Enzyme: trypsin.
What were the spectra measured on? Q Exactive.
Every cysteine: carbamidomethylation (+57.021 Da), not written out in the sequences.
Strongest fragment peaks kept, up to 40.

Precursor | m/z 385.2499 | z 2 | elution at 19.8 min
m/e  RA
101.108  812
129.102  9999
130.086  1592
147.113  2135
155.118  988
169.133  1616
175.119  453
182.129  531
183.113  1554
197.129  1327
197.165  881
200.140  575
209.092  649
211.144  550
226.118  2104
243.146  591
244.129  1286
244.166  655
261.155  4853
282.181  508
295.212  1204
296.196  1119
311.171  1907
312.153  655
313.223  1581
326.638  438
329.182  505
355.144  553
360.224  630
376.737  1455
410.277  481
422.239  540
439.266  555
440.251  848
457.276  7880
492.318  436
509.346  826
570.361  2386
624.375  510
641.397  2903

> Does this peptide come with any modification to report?
Nope.

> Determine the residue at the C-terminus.
Lysine (K).

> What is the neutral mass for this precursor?
768.485 Da, from (m/z − 1.00728) × 2.

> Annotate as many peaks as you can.
147.113,y1
261.155,y2
360.224,y3
457.276,y4
570.361,y5
641.397,y6
200.140,b2
313.223,b3
410.277,b4
509.346,b5
129.102,y1-H2O
130.086,y1-NH3
243.146,y2-H2O
244.129,y2-NH3
439.266,y4-H2O
440.251,y4-NH3
624.375,y6-NH3
182.129,b2-H2O
183.113,b2-NH3
295.212,b3-H2O
296.196,b3-NH3
197.129,b4-NH3^2+
492.318,b5-NH3
101.108,a1
376.737,parent-NH3^2+
211.144,internal LP
282.181,internal ALP
311.171,internal PVN

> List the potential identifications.
KALPVNK
Estimated confidence: very strong, 99%
Close rivals: -

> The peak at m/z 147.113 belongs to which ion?
At m/z 147.113: y1, corresponding to the last residue (K), charge 1+.